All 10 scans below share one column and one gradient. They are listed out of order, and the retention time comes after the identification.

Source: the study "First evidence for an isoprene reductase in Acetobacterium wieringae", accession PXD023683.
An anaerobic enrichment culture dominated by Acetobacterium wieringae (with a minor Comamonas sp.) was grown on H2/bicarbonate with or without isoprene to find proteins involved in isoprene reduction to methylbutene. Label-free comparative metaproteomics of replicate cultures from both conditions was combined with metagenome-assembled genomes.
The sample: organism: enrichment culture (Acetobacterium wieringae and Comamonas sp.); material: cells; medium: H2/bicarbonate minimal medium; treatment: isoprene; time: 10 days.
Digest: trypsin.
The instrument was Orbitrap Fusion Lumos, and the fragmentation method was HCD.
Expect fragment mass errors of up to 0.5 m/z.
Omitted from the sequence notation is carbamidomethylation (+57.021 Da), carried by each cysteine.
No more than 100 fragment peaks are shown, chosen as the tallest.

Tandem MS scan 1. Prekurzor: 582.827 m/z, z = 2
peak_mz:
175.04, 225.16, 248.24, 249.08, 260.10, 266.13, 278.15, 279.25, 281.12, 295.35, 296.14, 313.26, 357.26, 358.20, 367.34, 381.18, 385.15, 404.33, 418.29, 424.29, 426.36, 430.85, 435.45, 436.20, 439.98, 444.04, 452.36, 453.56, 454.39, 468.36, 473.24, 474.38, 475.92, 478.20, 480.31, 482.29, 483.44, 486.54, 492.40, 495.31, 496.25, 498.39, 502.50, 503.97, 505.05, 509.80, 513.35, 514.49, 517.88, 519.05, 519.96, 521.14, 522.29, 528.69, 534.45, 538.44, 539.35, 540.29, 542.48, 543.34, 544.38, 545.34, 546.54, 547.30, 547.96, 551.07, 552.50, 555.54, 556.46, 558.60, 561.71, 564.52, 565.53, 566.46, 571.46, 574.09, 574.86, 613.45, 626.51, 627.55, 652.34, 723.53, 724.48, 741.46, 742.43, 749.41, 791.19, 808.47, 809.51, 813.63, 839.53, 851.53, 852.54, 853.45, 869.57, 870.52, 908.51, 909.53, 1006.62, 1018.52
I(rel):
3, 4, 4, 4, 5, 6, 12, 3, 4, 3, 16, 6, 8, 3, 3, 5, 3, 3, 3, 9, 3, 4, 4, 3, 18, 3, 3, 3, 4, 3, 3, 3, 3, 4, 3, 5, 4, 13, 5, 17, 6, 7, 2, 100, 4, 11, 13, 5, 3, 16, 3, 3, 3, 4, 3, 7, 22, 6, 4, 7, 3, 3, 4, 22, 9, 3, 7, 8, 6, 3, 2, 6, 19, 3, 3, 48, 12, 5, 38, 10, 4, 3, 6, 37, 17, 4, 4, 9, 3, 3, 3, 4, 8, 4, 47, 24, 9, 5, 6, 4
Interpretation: ASHQDIRPLK
Chance of being right: 99%
Ion assignments: b3-H2O 278.15, b3 296.14, y3 357.26, b4 424.29, y8^2 503.97, b9^2 509.80, y4 513.35, y4 iso1 514.49, b5-NH3 522.29, b5 539.35, b5 iso1 540.29, y9^2 547.30, precursor-H2O^2 574.09, y5 626.51, y5 iso1 627.55, b6 652.34, y6-H2O 723.53, y6-NH3 724.48, y6 741.46, y6 iso1 742.43, b7 808.47, b7 iso1 809.51, y7-H2O 851.53, y7-NH3 852.54, y7-NH3 iso1 853.45, y7 869.57, y7 iso1 870.52, y8 1006.62, b9 1018.52
Recorded at 22.5 min

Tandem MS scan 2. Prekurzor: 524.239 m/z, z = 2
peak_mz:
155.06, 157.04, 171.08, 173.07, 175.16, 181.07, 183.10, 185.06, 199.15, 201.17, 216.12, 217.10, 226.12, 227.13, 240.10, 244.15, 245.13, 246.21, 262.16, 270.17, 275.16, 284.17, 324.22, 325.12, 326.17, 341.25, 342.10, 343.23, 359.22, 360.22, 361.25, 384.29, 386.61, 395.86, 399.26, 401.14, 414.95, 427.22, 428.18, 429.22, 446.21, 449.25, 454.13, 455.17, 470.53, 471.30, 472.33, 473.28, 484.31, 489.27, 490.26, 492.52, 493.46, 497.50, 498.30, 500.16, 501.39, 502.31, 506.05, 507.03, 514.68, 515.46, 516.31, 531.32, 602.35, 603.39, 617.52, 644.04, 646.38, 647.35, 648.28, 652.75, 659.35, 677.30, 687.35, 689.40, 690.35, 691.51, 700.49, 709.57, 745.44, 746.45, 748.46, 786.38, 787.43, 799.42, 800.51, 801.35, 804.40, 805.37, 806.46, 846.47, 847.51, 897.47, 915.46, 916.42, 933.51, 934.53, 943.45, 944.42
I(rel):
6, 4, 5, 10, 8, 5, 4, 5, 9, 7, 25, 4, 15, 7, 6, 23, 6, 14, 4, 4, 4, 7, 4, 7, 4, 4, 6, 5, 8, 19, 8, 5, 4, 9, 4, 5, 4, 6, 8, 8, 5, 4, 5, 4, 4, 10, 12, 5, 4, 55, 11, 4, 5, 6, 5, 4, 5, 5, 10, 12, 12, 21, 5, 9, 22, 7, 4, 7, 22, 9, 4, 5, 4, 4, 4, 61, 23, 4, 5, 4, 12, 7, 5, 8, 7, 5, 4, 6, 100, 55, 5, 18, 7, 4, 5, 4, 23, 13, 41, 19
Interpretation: NEDSIENAR
Chance of being right: 99%
Ion assignments: y1 175.16, a2 216.12, b2-H2O 226.12, b2 244.15, y2 246.21, b3-NH3 342.10, b3 359.22, y3 360.22, b4-H2O 428.18, b4 446.21, y4-H2O 471.30, y4 489.27, y4 iso1 490.26, precursor-H2O^2 515.46, y5 602.35, y5 iso1 603.39, y6 689.40, y6 iso1 690.35, y7-H2O 786.38, y7 804.40, y7 iso1 805.37, y8-H2O 915.46, y8 933.51, y8 iso1 934.53
Recorded at 22.5 min

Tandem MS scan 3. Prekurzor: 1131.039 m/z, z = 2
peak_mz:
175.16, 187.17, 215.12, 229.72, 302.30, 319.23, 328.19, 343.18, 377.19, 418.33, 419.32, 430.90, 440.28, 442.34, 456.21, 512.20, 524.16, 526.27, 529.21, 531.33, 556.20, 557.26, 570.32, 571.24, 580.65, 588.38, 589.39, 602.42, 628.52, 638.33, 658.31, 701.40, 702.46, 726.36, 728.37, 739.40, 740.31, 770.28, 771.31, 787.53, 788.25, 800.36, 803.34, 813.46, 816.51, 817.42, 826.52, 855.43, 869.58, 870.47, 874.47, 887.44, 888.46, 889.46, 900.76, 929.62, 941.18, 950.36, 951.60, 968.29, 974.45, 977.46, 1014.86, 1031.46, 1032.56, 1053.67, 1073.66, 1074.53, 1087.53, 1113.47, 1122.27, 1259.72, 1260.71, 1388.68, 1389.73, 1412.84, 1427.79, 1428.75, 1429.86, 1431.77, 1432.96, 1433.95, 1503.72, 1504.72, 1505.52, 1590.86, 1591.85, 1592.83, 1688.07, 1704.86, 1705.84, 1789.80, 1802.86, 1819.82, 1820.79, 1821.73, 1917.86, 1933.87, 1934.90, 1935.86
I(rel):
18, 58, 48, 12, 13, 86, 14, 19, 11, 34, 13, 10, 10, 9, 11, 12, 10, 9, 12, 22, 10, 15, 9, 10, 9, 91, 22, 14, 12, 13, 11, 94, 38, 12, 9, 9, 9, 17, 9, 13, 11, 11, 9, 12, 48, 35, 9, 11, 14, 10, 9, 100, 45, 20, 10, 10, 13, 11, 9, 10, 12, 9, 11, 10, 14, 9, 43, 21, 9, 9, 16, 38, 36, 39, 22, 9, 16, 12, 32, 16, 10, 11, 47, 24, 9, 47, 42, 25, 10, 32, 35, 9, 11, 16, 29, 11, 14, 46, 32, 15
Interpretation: TIINDNSDEEGWADLGLVGSR
Chance of being right: 99%
Ion assignments: y1 175.16, a2 187.17, b2 215.12, y3 319.23, b3 328.19, y4 418.33, y4 iso1 419.32, b4 442.34, y5 531.33, b5 557.26, y6 588.38, y6 iso1 589.39, y7 701.40, y7 iso1 702.46, y8 816.51, b8-H2O 855.43, y9 887.44, y9 iso1 888.46, a9 974.45, y10 1073.66, y10 iso1 1074.53, b10-H2O 1113.47, precursor-H2O^2 1122.27, y12 1259.72, y12 iso1 1260.71, y13 1388.68, y13 iso1 1389.73, y14 1503.72, y14 iso1 1504.72, y15 1590.86, y15 iso1 1591.85, y16 1704.86, y16 iso1 1705.84, y17-NH3 1802.86, y17 1819.82, y18 1933.87, y18 iso1 1934.90
Recorded at 38.3 min

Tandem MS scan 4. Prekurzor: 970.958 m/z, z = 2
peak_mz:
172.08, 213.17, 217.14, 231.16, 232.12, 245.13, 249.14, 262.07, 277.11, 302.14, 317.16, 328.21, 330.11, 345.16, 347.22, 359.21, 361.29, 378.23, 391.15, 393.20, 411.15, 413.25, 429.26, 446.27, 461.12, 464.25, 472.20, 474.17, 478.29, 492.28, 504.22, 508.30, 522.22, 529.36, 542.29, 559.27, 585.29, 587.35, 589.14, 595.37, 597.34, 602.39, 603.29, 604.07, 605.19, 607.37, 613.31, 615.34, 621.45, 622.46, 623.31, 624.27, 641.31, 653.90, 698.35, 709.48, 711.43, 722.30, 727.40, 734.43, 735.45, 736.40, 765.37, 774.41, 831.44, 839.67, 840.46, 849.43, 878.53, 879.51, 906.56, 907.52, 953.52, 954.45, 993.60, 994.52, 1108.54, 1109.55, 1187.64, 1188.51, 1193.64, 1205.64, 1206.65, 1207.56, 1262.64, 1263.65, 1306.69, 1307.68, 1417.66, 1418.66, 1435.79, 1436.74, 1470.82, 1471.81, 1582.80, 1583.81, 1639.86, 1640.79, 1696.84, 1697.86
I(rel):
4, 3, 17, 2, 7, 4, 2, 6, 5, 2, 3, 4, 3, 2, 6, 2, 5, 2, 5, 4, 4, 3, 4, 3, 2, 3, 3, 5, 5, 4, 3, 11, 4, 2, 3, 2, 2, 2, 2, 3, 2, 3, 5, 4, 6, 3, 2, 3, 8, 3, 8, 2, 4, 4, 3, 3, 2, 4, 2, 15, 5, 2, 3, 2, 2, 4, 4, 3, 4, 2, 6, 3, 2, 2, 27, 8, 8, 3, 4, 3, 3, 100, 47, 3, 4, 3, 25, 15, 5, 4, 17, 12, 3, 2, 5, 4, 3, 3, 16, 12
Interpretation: MIGGFETPDSGDILFEGR
Chance of being right: 99%
Ion assignments: a2 217.14, y2 232.12, b2 245.13, b3 302.14, b4 359.21, y3 361.29, a5 478.29, y4 508.30, a6 607.37, y5 621.45, y5 iso1 622.46, y12^2 653.90, y6 734.43, y6 iso1 735.45, b7 736.40, y7 849.43, y8 906.56, y8 iso1 907.52, y9 993.60, y9 iso1 994.52, y10 1108.54, y10 iso1 1109.55, y11-H2O 1187.64, y11 1205.64, y11 iso1 1206.65, b12 1207.56, y12 1306.69, y12 iso1 1307.68, y13-H2O 1417.66, y13 1435.79, y13 iso1 1436.74, y14 1582.80, y14 iso1 1583.81, y15 1639.86, y15 iso1 1640.79, y16 1696.84, y16 iso1 1697.86
Recorded at 39.0 min

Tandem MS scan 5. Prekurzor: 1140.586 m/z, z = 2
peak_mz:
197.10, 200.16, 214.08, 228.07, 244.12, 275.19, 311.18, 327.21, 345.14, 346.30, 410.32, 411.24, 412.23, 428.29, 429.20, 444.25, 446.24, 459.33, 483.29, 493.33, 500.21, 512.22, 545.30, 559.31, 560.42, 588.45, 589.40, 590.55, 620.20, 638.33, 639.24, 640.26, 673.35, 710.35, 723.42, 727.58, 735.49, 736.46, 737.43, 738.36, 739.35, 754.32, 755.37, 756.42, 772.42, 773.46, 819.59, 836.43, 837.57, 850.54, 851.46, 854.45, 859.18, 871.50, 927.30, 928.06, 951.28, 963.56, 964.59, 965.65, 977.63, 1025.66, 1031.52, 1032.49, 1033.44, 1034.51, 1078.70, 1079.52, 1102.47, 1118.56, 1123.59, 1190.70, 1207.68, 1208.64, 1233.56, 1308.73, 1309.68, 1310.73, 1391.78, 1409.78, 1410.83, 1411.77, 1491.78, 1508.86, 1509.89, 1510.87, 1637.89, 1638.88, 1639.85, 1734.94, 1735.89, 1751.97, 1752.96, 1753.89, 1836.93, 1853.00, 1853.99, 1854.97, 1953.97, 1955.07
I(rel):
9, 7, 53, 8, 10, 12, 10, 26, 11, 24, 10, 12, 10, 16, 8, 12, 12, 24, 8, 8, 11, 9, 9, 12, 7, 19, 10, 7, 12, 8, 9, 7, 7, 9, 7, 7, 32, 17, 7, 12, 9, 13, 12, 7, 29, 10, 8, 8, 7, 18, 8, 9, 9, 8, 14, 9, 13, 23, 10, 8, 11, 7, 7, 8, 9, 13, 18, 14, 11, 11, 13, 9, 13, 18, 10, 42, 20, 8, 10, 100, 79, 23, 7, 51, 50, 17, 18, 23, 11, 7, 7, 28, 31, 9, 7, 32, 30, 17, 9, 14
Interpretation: VNLTTNEVTTEDLDFELAKK
Chance of being right: 99%
Ion assignments: b2-NH3 197.10, b2 214.08, y2 275.19, b3 327.21, y3 346.30, b4-H2O 410.32, b4-NH3 411.24, b4 428.29, y4 459.33, y5 588.45, y6 735.49, y6 iso1 736.46, b7 772.42, b7 iso1 773.46, y14^2 819.59, y7 850.54, y7 iso1 851.46, b8-NH3 854.45, b8 871.50, y16^2 927.30, y8 963.56, y8 iso1 964.59, y17^2 977.63, y9 1078.70, y9 iso1 1079.52, y10-NH3 1190.70, y10 1207.68, y11 1308.73, y11 iso1 1309.68, y12-H2O 1391.78, y12 1409.78, y12 iso1 1410.83, y13-NH3 1491.78, y13 1508.86, y13 iso1 1509.89, y14 1637.89, y15-NH3 1734.94, y15-NH3 iso1 1735.89, y15 1751.97, y15 iso1 1752.96, y16 1853.00, y16 iso1 1853.99, y17 1953.97
Recorded at 34.9 min

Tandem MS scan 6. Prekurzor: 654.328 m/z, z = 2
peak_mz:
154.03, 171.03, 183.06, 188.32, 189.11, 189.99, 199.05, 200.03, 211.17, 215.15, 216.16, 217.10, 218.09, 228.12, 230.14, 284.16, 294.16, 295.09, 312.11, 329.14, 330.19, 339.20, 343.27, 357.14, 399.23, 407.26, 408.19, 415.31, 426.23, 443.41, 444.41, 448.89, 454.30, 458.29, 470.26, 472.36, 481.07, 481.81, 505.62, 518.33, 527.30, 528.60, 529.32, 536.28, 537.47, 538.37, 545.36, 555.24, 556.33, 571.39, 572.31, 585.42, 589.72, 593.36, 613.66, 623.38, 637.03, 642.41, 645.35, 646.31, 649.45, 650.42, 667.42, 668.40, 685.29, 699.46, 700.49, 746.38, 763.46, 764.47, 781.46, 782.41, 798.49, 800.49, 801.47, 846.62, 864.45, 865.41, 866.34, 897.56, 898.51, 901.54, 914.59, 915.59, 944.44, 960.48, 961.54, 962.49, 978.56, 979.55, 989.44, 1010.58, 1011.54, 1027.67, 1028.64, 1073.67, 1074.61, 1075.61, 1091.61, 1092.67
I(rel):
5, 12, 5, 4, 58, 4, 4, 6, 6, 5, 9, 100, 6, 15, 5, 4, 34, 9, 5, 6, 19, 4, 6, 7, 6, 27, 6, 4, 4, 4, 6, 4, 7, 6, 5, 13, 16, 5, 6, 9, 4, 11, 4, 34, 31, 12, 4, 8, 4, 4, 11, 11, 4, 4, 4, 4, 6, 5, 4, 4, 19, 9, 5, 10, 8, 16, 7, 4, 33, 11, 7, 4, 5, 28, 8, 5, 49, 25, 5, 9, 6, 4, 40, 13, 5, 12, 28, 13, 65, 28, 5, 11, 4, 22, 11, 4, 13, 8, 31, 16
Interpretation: SELNTNLEIM[Oxidation]K
Chance of being right: 99%
Ion assignments: a2 189.11, b2-H2O 199.05, b2 217.10, y2 294.16, b3-H2O 312.11, b3 330.19, y3 407.26, y3 iso1 408.19, b4-H2O 426.23, y4-H2O 518.33, b5-H2O 527.30, y4 536.28, b5 545.36, y5 649.45, y5 iso1 650.42, y6-NH3 746.38, y6 763.46, y6 iso1 764.47, y7 864.45, y7 iso1 865.41, b8 901.54, y8-H2O 960.48, y8-NH3 961.54, y8-NH3 iso1 962.49, y8 978.56, y8 iso1 979.55, y9-H2O 1073.67, y9-NH3 1074.61, y9-NH3 iso1 1075.61, y9 1091.61, y9 iso1 1092.67
Recorded at 29.8 min

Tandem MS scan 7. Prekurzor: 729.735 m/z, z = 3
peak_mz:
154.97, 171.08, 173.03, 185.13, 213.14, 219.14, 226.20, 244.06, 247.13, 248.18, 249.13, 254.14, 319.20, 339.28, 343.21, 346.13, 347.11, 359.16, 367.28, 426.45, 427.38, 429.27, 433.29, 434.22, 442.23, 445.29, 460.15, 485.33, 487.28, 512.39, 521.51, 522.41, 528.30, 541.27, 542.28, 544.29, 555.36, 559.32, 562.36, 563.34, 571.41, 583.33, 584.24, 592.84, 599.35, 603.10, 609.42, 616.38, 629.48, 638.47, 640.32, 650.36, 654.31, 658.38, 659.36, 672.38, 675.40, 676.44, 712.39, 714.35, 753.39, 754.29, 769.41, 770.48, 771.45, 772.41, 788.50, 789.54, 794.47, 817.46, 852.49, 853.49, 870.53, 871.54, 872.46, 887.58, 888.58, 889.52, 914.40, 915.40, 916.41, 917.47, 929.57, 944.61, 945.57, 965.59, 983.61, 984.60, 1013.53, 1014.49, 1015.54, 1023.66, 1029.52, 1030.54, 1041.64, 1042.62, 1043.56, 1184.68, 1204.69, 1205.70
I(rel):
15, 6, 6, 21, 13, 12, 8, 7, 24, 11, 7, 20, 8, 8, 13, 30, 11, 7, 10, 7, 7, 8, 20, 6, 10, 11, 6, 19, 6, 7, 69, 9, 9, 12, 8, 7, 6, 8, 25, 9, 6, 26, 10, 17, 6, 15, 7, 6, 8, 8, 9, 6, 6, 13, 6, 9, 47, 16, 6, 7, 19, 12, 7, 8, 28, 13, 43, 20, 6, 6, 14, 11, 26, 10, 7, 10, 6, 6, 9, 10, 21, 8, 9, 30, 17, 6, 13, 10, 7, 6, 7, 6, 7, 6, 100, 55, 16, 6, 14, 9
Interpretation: VIVDQDTVLYPGVILEGQTK
Chance of being right: 99%
Ion assignments: a2 185.13, b2 213.14, y2 248.18, y4 433.29, y4 iso1 434.22, y10^2 521.51, y5-H2O 544.29, b5 555.36, y5 562.36, y5 iso1 563.34, y11^2 603.10, y6-NH3 658.38, y6 675.40, y6 iso1 676.44, b7-H2O 753.39, b7-H2O iso1 754.29, y7-H2O 770.48, b7 771.45, b7 iso1 772.41, y7 788.50, y7 iso1 789.54, b8-H2O 852.49, b8 870.53, b8 iso1 871.54, y8 887.58, y8 iso1 888.58, y9 944.61, y9 iso1 945.57, b9-H2O 965.59, b9 983.61, b9 iso1 984.60, y10-H2O 1023.66, y10 1041.64, y10 iso1 1042.62, y11 1204.69, y11 iso1 1205.70
Recorded at 39.3 min

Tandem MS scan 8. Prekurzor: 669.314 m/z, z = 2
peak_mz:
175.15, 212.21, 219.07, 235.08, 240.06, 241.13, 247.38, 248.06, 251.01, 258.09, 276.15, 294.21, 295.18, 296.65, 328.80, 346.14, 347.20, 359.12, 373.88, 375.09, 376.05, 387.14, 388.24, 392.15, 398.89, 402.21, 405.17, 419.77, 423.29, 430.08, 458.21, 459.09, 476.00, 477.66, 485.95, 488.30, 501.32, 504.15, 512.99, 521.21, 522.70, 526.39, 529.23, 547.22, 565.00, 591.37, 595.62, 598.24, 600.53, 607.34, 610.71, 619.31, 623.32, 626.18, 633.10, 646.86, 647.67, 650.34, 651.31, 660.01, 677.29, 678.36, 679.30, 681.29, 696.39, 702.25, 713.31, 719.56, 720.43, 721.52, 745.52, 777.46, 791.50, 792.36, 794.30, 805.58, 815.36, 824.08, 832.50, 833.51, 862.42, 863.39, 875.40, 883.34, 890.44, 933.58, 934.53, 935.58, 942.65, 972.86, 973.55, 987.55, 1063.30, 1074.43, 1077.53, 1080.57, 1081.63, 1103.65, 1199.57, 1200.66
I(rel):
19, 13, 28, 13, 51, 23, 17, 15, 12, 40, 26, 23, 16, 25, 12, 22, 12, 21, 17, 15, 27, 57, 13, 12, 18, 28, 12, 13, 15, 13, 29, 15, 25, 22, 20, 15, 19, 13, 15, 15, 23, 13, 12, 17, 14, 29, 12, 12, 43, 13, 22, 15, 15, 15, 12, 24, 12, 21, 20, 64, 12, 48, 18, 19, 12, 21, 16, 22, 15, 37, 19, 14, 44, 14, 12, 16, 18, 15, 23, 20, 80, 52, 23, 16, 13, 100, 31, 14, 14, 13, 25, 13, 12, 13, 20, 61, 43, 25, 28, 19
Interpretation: EQFAALSDEEAK
Chance of being right: 99%
Ion assignments: b2-H2O 240.06, b2 258.09, b3-H2O 387.14, b3 405.17, b4-H2O or y4-H2O 458.21, b5-H2O 529.23, b5 547.22, y5 591.37, precursor-H2O^2 660.01, y6 678.36, y6 iso1 679.30, y7 791.50, y7 iso1 792.36, y8 862.42, y8 iso1 863.39, y9 933.58, y9 iso1 934.53, b9-H2O 973.55, y10 1080.57, y10 iso1 1081.63
Recorded at 29.5 min

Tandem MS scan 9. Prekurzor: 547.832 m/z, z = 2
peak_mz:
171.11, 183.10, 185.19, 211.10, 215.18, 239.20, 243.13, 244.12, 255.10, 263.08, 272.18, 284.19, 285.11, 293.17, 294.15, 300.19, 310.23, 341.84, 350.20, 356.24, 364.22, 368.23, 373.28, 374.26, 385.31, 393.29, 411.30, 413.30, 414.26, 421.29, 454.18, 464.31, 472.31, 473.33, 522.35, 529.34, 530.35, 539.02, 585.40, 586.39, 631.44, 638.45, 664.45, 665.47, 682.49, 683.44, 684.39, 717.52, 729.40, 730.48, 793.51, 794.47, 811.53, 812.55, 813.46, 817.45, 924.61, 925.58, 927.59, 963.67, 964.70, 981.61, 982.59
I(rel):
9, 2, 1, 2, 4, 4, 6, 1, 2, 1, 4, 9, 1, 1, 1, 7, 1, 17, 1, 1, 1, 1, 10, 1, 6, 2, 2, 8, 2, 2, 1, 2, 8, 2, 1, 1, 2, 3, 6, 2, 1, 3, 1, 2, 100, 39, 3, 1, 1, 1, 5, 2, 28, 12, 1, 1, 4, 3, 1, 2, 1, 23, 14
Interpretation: IGIEPLVTPR
Chance of being right: 99%
Ion assignments: b2 171.11, y2 272.18, b3 284.19, y6^2 341.84, y3 373.28, y3 iso1 374.26, a4 385.31, b4 413.30, b4 iso1 414.26, y4 472.31, y4 iso1 473.33, precursor-H2O^2 539.02, y5 585.40, y5 iso1 586.39, y6 682.49, y6 iso1 683.44, y7-H2O 793.51, y7 811.53, y7 iso1 812.55, y8 924.61, y8 iso1 925.58, y9 981.61, y9 iso1 982.59
Recorded at 34.5 min

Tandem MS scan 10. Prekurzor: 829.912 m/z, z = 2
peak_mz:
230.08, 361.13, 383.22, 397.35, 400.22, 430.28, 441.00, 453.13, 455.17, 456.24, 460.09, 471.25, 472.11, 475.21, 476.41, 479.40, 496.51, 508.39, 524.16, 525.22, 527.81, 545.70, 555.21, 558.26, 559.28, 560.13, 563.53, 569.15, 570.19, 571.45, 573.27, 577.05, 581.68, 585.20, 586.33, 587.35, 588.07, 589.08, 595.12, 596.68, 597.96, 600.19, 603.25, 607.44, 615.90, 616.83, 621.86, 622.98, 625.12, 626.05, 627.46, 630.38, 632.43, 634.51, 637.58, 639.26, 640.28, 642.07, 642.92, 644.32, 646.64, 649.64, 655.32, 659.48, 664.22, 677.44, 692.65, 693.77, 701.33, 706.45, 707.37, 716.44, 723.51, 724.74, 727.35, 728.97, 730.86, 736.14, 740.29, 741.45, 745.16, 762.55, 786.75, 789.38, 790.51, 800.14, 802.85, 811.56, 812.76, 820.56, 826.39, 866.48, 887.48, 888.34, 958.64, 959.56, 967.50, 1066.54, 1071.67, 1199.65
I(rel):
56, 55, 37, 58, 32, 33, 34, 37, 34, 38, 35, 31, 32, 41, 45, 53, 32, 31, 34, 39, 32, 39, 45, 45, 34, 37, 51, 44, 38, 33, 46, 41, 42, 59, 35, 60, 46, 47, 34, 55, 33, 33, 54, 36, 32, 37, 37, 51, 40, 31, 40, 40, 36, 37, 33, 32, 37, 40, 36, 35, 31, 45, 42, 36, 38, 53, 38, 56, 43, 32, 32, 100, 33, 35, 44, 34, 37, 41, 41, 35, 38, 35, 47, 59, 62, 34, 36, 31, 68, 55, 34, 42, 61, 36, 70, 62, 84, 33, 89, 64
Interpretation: DNMVQIAADAAEAAIR
Chance of being right: 99%
Ion assignments: b2 230.08, b3 361.13, y4 430.28, y6 630.38, b6 or y7 701.33, y9 887.48, y9 iso1 888.34, y10 958.64, y11 1071.67, y12 1199.65
Recorded at 43.3 min